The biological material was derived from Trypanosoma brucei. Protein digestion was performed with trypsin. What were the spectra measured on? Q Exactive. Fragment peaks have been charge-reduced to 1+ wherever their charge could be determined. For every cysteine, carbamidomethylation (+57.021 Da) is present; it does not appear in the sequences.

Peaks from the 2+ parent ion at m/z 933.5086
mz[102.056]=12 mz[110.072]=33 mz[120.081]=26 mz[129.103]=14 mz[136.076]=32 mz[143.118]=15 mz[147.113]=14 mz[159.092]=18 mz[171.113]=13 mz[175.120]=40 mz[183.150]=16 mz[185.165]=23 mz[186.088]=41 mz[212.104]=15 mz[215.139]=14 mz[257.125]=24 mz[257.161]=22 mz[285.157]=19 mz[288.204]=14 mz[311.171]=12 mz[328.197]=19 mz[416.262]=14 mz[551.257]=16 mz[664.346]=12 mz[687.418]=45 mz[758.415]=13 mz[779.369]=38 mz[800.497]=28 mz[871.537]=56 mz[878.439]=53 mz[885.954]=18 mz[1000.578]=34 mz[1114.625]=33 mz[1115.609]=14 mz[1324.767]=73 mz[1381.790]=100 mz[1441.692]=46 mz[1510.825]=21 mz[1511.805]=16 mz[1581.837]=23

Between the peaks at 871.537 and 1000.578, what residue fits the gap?
The observed gap, 129.041, agrees with the residue mass of glutamate (E), 129.043.

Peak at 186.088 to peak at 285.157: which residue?
The difference is 99.069, which corresponds to valine (V), residue mass 99.068.

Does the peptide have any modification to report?
No, none.

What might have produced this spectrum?
* GGAVAEGPLNEALSALQLR (confidence 0.99)

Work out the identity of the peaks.
ion	m/z
imm(E)	102.056
internal AV-28	143.118
internal AV	171.113
y1	175.120
b3	186.088
a4	257.161
b4	285.157
y2	288.204
y3	416.262
y6	687.418
y7	800.497
y8	871.537
y9	1000.578
y10	1114.625
y12	1324.767
y13	1381.790
y14	1510.825

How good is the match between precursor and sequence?
Calculated m/z 933.5076 implies an error of +1.1 ppm.

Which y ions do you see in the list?
y1, y2, y3, y6, y7, y8, y9, y10, y12, y13 and y14.

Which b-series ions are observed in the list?
b3 and b4.